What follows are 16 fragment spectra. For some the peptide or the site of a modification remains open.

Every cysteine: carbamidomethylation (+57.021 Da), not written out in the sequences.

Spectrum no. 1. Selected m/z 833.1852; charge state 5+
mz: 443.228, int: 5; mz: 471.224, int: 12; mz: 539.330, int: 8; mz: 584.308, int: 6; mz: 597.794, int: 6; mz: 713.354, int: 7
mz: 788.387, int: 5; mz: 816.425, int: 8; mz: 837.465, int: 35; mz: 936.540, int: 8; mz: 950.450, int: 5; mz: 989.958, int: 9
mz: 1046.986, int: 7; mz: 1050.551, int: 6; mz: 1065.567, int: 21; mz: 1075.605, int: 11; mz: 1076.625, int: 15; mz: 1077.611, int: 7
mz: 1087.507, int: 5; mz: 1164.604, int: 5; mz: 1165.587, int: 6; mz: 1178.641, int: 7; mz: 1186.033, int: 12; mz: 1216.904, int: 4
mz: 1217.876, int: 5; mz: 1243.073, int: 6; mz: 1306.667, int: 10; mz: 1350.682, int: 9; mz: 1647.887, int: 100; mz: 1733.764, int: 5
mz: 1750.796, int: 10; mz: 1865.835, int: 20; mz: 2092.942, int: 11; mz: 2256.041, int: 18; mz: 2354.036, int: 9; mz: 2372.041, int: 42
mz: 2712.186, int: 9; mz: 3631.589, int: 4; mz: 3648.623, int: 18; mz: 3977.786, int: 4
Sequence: IANTNPDFKDFSVDNIDYNIDGKEWYHYFLCGYK
Confidence in the match: 90%
Modifications: only the fixed ones
Formula: C192H265N45O58S
Theoretical neutral mass: 4160.8891 Da
Precursor error: +0.1 ppm
Cleavages seen: 10 of 33
Protein's organism: Nematostella vectensis
Measured neutral mass: 4160.890 Da
Fragment annotation: y7 (950.450) | y8 (1087.507) | y13 (1750.796) | y14 (1865.835) | y15²⁺ (989.958) | y16 (2092.942) | y16²⁺ (1046.986) | y17 (2256.041) | y18²⁺ (1186.033) | y29 (3648.623) | y29³⁺ (1216.904) | y32 (3977.786) | y13-NH3 (1733.764) | y18-NH3 (2354.036) | y29-NH3 (3631.589)

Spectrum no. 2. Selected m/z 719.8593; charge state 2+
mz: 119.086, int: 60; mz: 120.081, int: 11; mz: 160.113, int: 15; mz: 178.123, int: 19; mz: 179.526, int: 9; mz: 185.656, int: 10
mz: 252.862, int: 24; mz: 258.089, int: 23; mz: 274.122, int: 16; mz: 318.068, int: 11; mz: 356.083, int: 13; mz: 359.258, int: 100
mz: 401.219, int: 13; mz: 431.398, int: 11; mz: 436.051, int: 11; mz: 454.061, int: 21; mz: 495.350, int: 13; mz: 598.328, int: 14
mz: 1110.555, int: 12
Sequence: unassigned
Measured neutral mass: 1437.704 Da

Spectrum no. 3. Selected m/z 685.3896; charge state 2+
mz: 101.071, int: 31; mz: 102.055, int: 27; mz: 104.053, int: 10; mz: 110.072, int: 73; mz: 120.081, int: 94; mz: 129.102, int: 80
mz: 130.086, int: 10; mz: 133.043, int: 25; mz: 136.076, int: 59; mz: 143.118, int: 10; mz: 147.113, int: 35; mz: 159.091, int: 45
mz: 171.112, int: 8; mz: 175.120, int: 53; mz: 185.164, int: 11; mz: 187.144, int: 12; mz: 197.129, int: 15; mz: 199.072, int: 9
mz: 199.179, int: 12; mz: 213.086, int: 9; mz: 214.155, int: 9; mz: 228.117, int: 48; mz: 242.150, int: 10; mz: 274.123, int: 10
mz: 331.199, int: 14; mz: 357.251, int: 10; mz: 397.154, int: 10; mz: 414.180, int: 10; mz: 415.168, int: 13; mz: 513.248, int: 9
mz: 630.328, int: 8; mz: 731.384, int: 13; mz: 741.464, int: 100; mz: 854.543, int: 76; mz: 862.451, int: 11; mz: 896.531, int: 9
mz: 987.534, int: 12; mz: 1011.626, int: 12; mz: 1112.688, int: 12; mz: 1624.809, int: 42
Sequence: no peptide assigned
Measured neutral mass: 1368.765 Da

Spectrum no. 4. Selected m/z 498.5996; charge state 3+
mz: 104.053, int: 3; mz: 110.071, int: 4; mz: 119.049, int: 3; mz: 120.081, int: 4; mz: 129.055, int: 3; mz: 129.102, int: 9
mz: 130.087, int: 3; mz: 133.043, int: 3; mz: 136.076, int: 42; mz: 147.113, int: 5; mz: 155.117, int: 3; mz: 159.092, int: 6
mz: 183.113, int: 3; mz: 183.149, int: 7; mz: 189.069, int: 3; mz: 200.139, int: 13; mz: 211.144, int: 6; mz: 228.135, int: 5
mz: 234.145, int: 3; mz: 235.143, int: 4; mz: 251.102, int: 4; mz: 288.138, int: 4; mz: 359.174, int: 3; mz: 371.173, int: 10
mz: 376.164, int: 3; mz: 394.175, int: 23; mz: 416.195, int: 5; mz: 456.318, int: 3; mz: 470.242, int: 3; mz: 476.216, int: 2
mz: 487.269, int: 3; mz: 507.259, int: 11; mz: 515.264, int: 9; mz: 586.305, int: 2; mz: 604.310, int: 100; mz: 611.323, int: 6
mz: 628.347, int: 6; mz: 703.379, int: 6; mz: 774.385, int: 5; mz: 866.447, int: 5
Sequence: unassigned
Measured neutral mass: 1492.777 Da

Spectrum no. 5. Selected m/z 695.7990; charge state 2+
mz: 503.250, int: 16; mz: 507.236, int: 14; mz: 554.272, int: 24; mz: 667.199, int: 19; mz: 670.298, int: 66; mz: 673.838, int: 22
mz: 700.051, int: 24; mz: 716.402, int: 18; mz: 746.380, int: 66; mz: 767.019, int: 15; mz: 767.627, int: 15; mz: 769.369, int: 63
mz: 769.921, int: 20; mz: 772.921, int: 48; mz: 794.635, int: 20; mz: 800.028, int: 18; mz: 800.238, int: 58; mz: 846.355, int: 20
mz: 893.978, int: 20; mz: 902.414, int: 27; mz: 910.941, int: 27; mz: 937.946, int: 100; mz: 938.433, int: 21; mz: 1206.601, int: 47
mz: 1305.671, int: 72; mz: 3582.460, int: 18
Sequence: HYFCIYDNMK
Confidence in the match: 60%
Other candidates: something else (40%)
Measured neutral mass: 1389.583 Da
Fragment annotation: y5 (670.298)

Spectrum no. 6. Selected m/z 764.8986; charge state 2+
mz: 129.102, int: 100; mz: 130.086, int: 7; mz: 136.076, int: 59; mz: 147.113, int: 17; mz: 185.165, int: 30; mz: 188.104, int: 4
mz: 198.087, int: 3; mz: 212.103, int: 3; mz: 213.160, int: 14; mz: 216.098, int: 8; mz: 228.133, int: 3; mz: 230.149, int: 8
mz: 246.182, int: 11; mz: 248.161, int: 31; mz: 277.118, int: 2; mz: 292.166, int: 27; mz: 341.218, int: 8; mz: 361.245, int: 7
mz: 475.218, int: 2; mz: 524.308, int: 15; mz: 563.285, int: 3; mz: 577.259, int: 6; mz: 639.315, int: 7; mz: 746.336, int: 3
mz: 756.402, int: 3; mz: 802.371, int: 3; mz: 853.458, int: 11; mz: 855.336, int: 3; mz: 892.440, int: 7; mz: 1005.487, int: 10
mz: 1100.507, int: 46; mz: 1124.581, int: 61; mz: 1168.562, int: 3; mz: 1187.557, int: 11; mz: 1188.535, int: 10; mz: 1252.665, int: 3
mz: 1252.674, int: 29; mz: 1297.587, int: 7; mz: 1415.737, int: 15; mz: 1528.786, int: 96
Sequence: unknown
Measured neutral mass: 1527.783 Da

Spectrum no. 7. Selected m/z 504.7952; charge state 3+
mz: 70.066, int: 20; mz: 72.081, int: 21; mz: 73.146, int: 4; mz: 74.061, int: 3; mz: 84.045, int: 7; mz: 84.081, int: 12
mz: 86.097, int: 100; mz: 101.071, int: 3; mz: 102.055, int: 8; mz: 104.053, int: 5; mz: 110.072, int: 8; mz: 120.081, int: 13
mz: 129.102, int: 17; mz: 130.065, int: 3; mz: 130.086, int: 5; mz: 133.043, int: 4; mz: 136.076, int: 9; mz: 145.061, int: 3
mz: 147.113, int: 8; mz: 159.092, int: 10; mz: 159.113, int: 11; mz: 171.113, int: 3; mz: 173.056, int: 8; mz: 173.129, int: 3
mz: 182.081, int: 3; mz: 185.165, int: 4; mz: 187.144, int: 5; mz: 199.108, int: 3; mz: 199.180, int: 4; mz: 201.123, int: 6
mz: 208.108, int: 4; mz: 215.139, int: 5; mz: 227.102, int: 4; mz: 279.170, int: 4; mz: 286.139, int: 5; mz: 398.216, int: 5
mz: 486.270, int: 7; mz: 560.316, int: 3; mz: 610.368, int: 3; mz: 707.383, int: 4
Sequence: no reliable match
Measured neutral mass: 1511.364 Da

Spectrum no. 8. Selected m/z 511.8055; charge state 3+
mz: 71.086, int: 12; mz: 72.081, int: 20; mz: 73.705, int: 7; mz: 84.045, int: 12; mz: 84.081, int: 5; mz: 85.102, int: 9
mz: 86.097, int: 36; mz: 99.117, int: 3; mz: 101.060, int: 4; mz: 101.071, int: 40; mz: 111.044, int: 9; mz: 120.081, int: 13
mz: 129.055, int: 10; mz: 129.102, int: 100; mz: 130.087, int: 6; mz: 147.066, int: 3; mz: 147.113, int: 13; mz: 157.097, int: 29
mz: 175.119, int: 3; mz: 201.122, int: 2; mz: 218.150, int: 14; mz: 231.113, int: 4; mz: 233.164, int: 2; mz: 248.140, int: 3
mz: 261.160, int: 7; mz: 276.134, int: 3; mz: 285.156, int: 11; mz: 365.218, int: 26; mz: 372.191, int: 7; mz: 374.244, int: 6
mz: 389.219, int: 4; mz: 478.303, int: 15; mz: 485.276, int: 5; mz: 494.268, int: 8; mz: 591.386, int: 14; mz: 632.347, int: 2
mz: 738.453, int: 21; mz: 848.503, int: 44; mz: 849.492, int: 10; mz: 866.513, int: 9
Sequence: unknown
Measured neutral mass: 1532.395 Da

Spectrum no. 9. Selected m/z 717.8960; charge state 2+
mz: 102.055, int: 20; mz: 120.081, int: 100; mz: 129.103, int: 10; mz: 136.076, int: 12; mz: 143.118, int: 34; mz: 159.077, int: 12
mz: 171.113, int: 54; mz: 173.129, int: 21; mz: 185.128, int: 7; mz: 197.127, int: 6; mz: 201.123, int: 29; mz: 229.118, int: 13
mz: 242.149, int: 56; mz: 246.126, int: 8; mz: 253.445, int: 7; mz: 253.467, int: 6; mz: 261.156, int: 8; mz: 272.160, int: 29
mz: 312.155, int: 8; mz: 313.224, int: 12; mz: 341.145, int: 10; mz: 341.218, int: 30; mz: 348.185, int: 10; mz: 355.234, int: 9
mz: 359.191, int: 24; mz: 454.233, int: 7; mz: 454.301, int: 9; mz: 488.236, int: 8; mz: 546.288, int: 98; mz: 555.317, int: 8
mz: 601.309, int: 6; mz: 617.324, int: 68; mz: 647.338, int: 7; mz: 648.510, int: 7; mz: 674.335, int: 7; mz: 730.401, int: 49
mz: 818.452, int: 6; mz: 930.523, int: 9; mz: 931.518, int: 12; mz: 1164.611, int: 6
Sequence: no confident match
Measured neutral mass: 1433.777 Da

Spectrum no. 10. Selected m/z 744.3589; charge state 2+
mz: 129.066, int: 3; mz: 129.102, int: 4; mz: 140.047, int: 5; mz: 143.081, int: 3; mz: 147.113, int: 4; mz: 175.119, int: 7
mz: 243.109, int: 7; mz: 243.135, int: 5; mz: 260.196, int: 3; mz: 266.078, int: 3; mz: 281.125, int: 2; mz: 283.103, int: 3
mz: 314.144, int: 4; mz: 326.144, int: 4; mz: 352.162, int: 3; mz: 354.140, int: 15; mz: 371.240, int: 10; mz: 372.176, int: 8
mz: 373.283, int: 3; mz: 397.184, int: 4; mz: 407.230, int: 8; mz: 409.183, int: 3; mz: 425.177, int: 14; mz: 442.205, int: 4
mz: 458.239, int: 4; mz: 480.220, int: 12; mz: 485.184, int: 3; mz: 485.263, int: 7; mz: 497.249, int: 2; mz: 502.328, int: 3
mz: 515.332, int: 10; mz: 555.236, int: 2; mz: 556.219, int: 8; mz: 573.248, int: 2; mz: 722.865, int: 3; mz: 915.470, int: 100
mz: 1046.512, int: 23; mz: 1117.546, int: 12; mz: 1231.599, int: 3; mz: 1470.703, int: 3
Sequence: GQANAYLGMGNVHR
Confidence in the match: 55%
Other candidates: something else (45%)
Measured neutral mass: 1486.703 Da
Fragment annotation: y1 (175.119) | y9 (1046.512) | y10 (1117.546) | y11 (1231.599) | b5 (442.205) | b4-NH3 (354.140) | b5-NH3 (425.177) | internal QAN (314.144)

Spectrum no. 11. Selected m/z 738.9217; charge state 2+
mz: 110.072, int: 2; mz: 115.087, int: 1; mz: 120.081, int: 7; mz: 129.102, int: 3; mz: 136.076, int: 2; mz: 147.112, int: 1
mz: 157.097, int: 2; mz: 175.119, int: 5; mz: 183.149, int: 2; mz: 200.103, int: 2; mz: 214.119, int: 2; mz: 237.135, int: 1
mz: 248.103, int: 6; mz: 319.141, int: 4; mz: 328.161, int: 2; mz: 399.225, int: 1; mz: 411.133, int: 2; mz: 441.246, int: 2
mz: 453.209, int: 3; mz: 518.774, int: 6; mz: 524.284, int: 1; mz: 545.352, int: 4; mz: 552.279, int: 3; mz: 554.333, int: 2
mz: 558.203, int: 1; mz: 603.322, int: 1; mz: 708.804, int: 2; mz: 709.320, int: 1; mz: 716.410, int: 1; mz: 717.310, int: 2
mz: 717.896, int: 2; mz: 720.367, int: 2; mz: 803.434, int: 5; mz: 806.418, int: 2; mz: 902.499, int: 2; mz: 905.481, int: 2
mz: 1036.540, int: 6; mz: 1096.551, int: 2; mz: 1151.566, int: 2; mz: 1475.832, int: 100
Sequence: unidentified
Measured neutral mass: 1475.829 Da

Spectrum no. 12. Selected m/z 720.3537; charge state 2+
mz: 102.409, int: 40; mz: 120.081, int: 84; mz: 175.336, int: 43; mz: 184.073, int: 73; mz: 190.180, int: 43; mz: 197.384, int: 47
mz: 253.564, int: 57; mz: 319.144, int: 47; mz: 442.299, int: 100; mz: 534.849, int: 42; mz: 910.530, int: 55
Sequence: ICGKDTCYPVVK
Confidence in the match: 35%
Other candidates: something else (65%)
Measured neutral mass: 1438.693 Da
Fragment annotation: y4 (442.299)

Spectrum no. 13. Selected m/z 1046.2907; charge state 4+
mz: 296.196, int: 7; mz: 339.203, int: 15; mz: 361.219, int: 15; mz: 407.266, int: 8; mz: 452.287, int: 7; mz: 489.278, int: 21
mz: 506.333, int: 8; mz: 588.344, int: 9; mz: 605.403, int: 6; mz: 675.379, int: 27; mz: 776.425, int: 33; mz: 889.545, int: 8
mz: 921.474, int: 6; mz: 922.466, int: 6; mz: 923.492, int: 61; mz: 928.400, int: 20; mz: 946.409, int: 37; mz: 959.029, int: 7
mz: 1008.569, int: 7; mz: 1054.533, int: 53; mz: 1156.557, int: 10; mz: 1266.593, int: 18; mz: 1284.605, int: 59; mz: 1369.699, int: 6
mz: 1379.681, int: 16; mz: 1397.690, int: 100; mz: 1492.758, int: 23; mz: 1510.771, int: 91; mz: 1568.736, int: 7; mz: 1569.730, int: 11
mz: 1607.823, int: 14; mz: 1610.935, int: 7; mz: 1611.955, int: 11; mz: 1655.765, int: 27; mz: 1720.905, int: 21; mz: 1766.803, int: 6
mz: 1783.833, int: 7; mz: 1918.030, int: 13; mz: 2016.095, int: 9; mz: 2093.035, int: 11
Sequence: EHNNQHSVPIQILPLPVVVGNLQSGDDNLMFTSVQSVR
Confidence in the match: 99%
Modifications: none
Formula: C182H293N53O58S
Theoretical neutral mass: 4181.1328 Da
Precursor error: +0.2 ppm
Cleavages seen: 19 of 37
Protein's organism: Nematostella vectensis
Measured neutral mass: 4181.134 Da
Fragment annotation: y3 (361.219) | y4 (489.278) | y5 (588.344) | y6 (675.379) | y7 (776.425) | y8 (923.492) | y9 (1054.533) | y14 (1568.736) | y15 (1655.765) | y16 (1783.833) | b8 (946.409) | b10 (1156.557) | b11 (1284.605) | b12 (1397.690) | b13 (1510.771) | b14 (1607.823) | b15 (1720.905) | b17²⁺ (959.029) | b18 (2016.095) | y16-NH3 (1766.803) | b8-H2O (928.400) | b11-H2O (1266.593) | b12-H2O (1379.681) | b13-H2O (1492.758) | a12 (1369.699) | internal PVV (296.196) | internal PIQ (339.203) | internal PLPV (407.266) | internal PIQI (452.287) | internal PLPVV (506.333) | internal PLPVVV (605.403) | y14+i (1569.730)

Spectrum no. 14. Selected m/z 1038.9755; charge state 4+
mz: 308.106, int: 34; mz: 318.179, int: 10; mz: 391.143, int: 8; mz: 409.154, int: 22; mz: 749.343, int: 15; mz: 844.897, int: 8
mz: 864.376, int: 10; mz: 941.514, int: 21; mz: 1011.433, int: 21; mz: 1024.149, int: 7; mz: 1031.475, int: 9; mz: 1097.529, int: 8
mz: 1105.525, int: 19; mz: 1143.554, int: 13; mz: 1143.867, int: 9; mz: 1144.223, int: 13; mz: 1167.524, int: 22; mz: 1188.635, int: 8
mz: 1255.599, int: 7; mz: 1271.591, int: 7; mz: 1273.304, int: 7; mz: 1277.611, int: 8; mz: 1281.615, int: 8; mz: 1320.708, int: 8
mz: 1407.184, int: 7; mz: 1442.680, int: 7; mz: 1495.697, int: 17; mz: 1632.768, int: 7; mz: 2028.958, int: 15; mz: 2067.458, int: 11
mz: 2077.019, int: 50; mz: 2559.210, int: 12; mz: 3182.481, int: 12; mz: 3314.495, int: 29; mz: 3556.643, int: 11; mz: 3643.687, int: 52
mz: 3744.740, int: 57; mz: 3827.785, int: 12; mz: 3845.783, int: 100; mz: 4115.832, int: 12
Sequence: CFTTSELMNWAHVQQQYGPELHGSALGVFDTNTDNGK
Confidence in the match: 90%
Modifications: only the fixed ones
Formula: C180H266N50O60S2
Theoretical neutral mass: 4151.8742 Da
Precursor error: -0.3 ppm
Cleavages seen: 13 of 36
Measured neutral mass: 4151.873 Da
Fragment annotation: y3 (318.179) | y7 (749.343) | y8 (864.376) | y9 (1011.433) | y11 (1167.524) | y15 (1495.697) | y16 (1632.768) | y20 (2028.958) | y30 (3314.495) | y30³⁺ (1105.525) | y32 (3556.643) | y33 (3643.687) | y34 (3744.740) | y35 (3845.783) | b2 (308.106) | b3 (409.154) | y24-NH3 (2559.210) | y35-H2O (3827.785) | b3-H2O (391.143)

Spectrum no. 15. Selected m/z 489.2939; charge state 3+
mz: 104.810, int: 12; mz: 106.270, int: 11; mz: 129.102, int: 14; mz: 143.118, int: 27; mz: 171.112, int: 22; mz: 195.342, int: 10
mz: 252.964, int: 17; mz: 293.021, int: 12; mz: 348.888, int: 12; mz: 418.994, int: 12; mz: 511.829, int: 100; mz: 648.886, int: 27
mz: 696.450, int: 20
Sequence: AVLCPTKPAKKPR
Confidence in the match: 90%
Modifications: only the fixed ones
Formula: C65H116N20O16S
Theoretical neutral mass: 1464.8599 Da
Precursor error: -0.0 ppm
Cleavages seen: 3 of 12
Protein's organism: Nematostella vectensis
Measured neutral mass: 1464.860 Da
Fragment annotation: y6 (696.450) | y9²⁺ (511.829) | b2 (171.112) | a2 (143.118)

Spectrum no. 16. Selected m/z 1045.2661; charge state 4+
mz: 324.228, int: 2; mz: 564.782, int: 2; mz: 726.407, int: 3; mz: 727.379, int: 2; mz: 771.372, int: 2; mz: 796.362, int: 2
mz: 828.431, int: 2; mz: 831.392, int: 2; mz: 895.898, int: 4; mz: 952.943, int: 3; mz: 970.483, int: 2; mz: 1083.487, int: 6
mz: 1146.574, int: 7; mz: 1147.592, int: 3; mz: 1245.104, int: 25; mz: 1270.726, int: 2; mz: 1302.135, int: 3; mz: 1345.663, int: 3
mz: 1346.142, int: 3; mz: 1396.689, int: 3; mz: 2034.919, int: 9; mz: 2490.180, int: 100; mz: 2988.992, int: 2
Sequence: KAVVDNVADSFLETSLPLLMMIEAAQAGNEREVEECAK
Confidence in the match: 60%
Other candidates: something else (40%)
Measured neutral mass: 4177.035 Da
Fragment annotation: y15²⁺ (831.392) | y16²⁺ (895.898) | y18 (2034.919) | y19²⁺ (1083.487) | y22²⁺ (1245.104) | b7 (726.407) | b11 (1146.574) | b11-H2O²⁺ (564.782) | internal LPL (324.228)

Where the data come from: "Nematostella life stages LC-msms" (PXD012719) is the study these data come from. Taxon: Nematostella vectensis. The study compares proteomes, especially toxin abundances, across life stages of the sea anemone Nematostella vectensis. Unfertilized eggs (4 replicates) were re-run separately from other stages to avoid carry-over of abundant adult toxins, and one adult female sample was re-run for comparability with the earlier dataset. Protein digestion was performed with trypsin. Source instrument: Q Exactive. Fragment m/z values are singly charged equivalents where a charge could be assigned, and as recorded otherwise.